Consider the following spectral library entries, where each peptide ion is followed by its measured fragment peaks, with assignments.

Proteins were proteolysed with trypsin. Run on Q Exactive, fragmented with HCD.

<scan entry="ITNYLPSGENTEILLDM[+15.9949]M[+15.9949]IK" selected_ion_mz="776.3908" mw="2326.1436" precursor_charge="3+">
<mz>169.13 185.09 187.14 197.13 199.11 199.18 201.12 215.14 216.10 219.08 219.15 226.12 227.10 227.18 231.10 233.13 243.13 244.13 247.14 250.12 260.20 261.12 261.16 277.16 278.11 311.17 326.17 329.18 343.16 348.19 371.16 378.19 379.16 391.20 407.23 408.19 426.27 439.26 447.22 454.27 464.25 474.24 475.22 485.20 490.27 492.25 495.26 541.30 554.27 560.31 568.24 568.30 577.34 586.25 605.30 605.33 606.29 650.39 654.38 658.32 669.30 697.28 698.27 715.29 718.38 755.37 767.48 780.43 782.38 810.36 811.35 815.37 821.41 828.37 829.92 831.47 846.41 852.92 861.92 868.46 869.46 893.51 895.46 917.45 918.46 941.45 944.55 1007.03 1008.55 1019.50 1073.60 1084.53 1101.54 1102.53 1119.55 1120.55 1137.59 1315.67 1316.68 1319.60</mz>
<abundance>17 14 36 18 10 24 10 32 35 12 54 12 34 14 10 33 8 9 20 24 8 34 14 11 24 27 34 38 10 32 26 22 47 24 13 14 10 10 17 8 41 9 10 28 23 66 31 10 22 10 25 10 13 18 28 23 12 9 13 12 56 23 17 39 48 100 12 10 71 12 10 14 9 26 12 42 15 9 20 15 17 15 59 11 17 15 22 10 34 10 10 16 12 14 12 17 11 12 20 10</abundance>
<label>"" "" "a2" "b2-18" "" "" "" "b2" "" "" "" "" "" "" "" "" "" "" "" "" "y2" "" "" "" "" "b3-18" "" "b3" "" "" "internal PSGE" "" "internal TNY" "internal NYL" "y3" "" "" "" "" "" "a4" "b4-18" "b4-17" "internal PSGEN" "y4-64" "b4" "" "" "y4" "" "" "" "a5" "internal PSGENT" "y5-64" "b5" "" "" "" "" "y5" "" "" "" "y6-64" "" "" "" "y6" "" "" "" "" "" "y15-64(2+)" "y7-64" "" "y15-18(2+)" "y15(2+)" "" "" "" "y7" "" "y16(2+)" "" "y8-64" "" "y8" "" "" "" "" "" "" "" "y9" "" "" "b12"</label>
</scan>
Estimated confidence: 99%

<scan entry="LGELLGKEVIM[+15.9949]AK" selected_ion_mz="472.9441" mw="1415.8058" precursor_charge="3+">
<mz>102.06 110.07 115.09 120.08 129.10 130.07 130.09 136.08 138.05 141.07 143.12 147.11 158.09 159.08 159.09 171.11 173.13 175.12 183.11 185.16 186.12 187.07 187.11 187.14 197.13 199.07 199.18 200.14 201.12 204.13 213.16 215.14 217.08 218.15 225.12 227.18 232.14 243.13 255.13 272.16 274.10 275.17 299.21 300.15 301.19 315.17 315.68 345.22 357.18 365.18 367.23 368.22 369.17 372.19 385.24 387.19 389.21 394.22 413.24 414.27 417.74 420.22 428.25 444.29 446.25 470.79 478.27 502.79 513.34 527.34 557.38 559.34 560.27 577.34 586.29 591.86 614.85 620.37 623.86 624.36 630.36 642.38 643.86 644.41 650.29 652.37 688.37 706.38 727.39 773.45 812.46 826.46 827.50 830.47 834.47 891.50 939.54 940.58 1004.58 1006.58</mz>
<abundance>39 5 4 5 88 7 18 6 5 9 32 33 4 13 10 79 16 11 3 11 34 61 4 3 5 4 22 6 19 9 5 17 5 24 4 12 15 17 6 16 6 6 7 100 13 4 10 23 5 24 4 5 5 3 7 3 6 4 9 8 6 4 5 30 17 12 18 26 8 8 15 16 4 16 5 4 7 40 9 10 14 15 5 36 8 66 3 24 6 15 6 4 27 49 7 42 6 11 12 4</abundance>
<label>"imm(E)" "" "" "" "y1-18" "" "y1-17" "" "" "" "a2" "y1" "" "internal GE-28" "" "b2" "" "" "" "internal VI-28" "internal GK" "internal GE" "" "" "" "" "internal LL-28" "y2-18" "y2-17" "" "internal VI" "internal EL-28" "" "y2" "internal EL-18" "internal LL" "" "internal EL" "" "a3" "" "" "internal LGK" "b3" "y3-64" "internal GKE" "" "" "" "y3" "" "" "" "" "a4" "" "" "" "b4" "y4-64" "y7(2+)" "" "internal LGKE" "" "y8(2+)" "y9-64(2+)" "y4" "y9(2+)" "y5-64" "y10-64(2+)" "" "y10(2+)" "" "y5" "" "y11-64(2+)" "y11-18(2+)" "y12-64(2+)" "y11(2+)" "y11(2+) isotope" "" "y6-64" "" "" "" "y12(2+)" "y6-18" "y6" "" "" "" "" "y8-64" "" "y7" "y8" "b9" "y9-64" "y9" ""</label>
</scan>
Estimated confidence: 99%

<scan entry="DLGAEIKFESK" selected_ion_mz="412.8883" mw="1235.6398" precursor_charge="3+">
<mz>86.10 88.04 101.07 101.11 102.06 110.07 115.05 120.08 129.07 129.10 130.05 130.09 134.04 136.08 138.09 141.10 143.12 147.11 148.06 155.12 156.10 159.08 166.09 171.11 173.09 173.13 175.12 183.11 184.10 185.16 191.12 197.13 201.09 201.12 209.13 215.14 216.13 229.12 229.15 234.14 237.12 242.19 249.16 254.15 258.11 258.14 274.10 277.12 282.14 301.19 319.68 343.20 345.18 363.19 371.19 376.22 377.87 405.21 431.74 440.74 451.18 474.24 476.26 492.25 495.77 500.29 504.77 510.26 518.30 620.34 638.35 646.36 751.43 775.40 862.46 880.48</mz>
<abundance>45 5 18 1 14 2 1 9 22 29 2 7 1 4 3 8 1 11 1 2 5 2 1 2 2 6 2 9 3 1 1 2 3 100 2 3 4 7 2 21 2 2 1 1 15 1 1 2 1 5 1 2 3 3 2 3 3 2 7 2 1 1 3 2 1 1 19 11 1 2 10 1 7 3 1 4</abundance>
<label>"imm(L/I)" "a1" "internal GA-28" "imm(K)" "imm(E)" "" "" "imm(F)" "internal GA" "y1-18" "" "y1-17" "" "" "" "" "internal LG-28" "y1" "" "" "" "" "" "internal LG" "y3-18(2+)" "" "" "" "" "" "" "" "internal AE" "a2" "" "" "y2-18" "b2" "" "y2" "" "internal IK" "" "" "internal GAE" "a3" "" "internal FE" "" "" "y5(2+)" "" "y3-18" "y3" "internal LGAE" "y6(2+)" "" "internal KFE" "y7-18(2+)" "y7(2+)" "" "" "y8(2+)" "y4-18" "y9-18(2+)" "" "y9(2+)" "y4" "internal EIKF" "y5-18" "y5" "" "y6" "" "" "y7"</label>
</scan>
Estimated confidence: 99%